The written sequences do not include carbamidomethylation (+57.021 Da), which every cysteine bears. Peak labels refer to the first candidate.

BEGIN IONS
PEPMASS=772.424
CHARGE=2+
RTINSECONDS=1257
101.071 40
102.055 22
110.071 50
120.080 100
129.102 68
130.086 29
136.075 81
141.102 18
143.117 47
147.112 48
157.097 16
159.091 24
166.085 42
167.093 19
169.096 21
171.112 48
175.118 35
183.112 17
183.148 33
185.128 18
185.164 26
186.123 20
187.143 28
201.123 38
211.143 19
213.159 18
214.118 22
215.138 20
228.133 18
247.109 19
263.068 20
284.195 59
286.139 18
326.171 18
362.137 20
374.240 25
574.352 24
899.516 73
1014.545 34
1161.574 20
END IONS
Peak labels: [(147.112, "y1"), (374.240, "y3"), (574.352, "y5"), (899.516, "y8"), (1014.545, "y9"), (1161.574, "y10"), (171.112, "b2"), (284.195, "b3"), (129.102, "y1-H2O"), (130.086, "y1-NH3"), (143.117, "a2"), (326.171, "int(DPI)"), (362.137, "int(VM[Oxidation]D)")]
Peptide matches:
1. LGIVM[Oxidation]DPIDSINIK: very high, 99%
Chemical formula: C68H118N16O22S | Backbone bonds with an ion: 8 of 13 | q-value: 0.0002 | Order taken from the database: L1-G2, P7-D9, S10-I11, N12-I13

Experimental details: The peptides result from digestion with trypsin. Instrument = Q Exactive HF; fragmentation = HCD.